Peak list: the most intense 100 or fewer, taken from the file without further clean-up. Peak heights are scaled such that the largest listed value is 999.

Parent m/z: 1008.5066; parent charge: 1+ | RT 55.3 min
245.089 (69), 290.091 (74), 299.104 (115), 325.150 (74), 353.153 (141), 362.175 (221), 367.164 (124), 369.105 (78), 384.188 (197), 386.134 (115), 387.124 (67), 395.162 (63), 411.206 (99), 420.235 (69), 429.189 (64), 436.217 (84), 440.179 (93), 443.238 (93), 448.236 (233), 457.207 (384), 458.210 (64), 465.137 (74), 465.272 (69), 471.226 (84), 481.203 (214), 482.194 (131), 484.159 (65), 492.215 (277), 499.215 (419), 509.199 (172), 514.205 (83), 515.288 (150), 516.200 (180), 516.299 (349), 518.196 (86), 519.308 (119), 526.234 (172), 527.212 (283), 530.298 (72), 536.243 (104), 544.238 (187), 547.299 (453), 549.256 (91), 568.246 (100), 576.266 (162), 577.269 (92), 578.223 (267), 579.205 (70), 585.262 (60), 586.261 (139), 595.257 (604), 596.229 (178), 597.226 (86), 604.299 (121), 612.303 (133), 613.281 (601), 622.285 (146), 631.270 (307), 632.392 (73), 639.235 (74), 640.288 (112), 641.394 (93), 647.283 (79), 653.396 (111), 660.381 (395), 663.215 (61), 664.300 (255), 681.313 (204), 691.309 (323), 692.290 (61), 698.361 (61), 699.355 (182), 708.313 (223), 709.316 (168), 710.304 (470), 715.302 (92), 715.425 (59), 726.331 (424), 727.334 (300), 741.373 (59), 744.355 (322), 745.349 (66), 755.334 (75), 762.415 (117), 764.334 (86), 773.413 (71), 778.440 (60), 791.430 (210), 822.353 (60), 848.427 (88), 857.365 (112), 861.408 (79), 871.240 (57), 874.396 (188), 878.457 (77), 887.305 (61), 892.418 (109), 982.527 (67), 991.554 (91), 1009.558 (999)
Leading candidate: NLNDSSLFV
Estimated confidence: 0.99
Other possibilities: n/a
PTMs: none | Error: +6.9 ppm | Share of listed intensity explained: 12% | Bonds covered: 4 of 8 | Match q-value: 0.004
Annotation:
457.207,b4
744.355,b7
631.270,b6
527.212,b5-NH3
874.396,b8-NH3
544.238,b5
440.179,b4-NH3
465.272,y4
745.349,b7 isotope
458.210,b4 isotope

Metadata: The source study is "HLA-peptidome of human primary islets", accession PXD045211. Species sampled: Homo sapiens. The study asks how interferon-alpha changes the HLA class I peptide repertoire presented by pancreatic beta cells, relevant to type 1 diabetes. This dataset holds the validation arm: HLA-I-bound peptides eluted from untreated primary human islet preparations from two non-diabetic donors, each injected twice. The sample: material: pancreatic islets; clinical group: non-diabetic donor; treatment: none (untreated); extract: HLA class I-bound peptides (W6/32 immunoprecipitation). The experiment did not involve protease digestion of the sample. The peptides were measured on timsTOF SCP.